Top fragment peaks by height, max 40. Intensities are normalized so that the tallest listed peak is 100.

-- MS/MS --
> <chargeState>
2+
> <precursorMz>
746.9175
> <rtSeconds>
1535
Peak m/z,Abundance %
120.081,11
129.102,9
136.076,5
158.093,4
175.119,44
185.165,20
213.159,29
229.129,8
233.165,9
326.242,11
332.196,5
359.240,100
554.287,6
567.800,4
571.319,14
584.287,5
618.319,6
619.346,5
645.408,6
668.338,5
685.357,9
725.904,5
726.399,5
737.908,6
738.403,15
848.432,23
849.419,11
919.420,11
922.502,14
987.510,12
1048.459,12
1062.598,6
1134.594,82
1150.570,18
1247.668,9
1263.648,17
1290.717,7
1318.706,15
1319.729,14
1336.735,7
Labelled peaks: y1 +R at 175.12, y3 +LA at 359.24, y5 +PD at 571.32, y6 +N at 685.36, y7 +Y at 848.43, b2 +VL at 213.16, b3 +L at 326.24, b5 +YR at 645.41, b9 at 1134.59, b9²⁺ at 567.80, b10 +L at 1247.67, b11 +A at 1318.71, y1-NH3 at 158.09, y2-NH3 at 229.13, y5-NH3 at 554.29, y6-NH3 at 668.34, y8-NH3 at 987.51, y9-NH3 at 1150.57, y10-NH3 at 1263.65, a2 at 185.17, a11 at 1290.72, prec-H2O²⁺ at 737.91, prec-NH3²⁺ at 738.40, immonium Y at 136.08
Interpretation: VLLYRYNPDLAR (99%)
Theoretical neutral mass: 1491.8198 Da; Matched intensity: 78%; Bonds covered: 8 of 11; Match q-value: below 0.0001; Taxon: Akkermansia muciniphila

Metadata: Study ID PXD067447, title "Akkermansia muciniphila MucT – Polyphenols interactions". This one is from Akkermansia muciniphila ATCC BAA-835. Sample conditions: strain: MucT (ATCC BAA-835); material: cells; medium: basal medium; treatment: vehicle control; time: 21 h. Proteins were proteolysed with trypsin. Instrument = Orbitrap Exploris 480; fragmentation = HCD.